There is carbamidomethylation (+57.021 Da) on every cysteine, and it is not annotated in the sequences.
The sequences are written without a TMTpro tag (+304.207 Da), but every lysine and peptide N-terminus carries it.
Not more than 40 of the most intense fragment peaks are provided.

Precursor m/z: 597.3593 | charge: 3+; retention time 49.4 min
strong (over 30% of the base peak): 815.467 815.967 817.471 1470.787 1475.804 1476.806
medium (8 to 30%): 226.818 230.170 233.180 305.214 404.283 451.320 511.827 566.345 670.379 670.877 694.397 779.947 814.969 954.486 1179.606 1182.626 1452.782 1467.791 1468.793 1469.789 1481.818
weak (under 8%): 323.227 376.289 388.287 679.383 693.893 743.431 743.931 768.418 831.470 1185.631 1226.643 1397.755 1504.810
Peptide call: VKGEW[Oxidation]DK
Probability correct: 0.40
Close rivals: something unlisted (confidence 0.60)
What each peak is: 305.214 (whole tag); 376.289 (a1); 404.283 (b1); 451.320 (y1); 511.827 (b4^2); 566.345 (y2); 670.379 (b6^2); 693.893 (y6^2); 768.418 (y3); 954.486 (y5)

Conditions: enzyme=trypsin. Acquired on Orbitrap Fusion Lumos.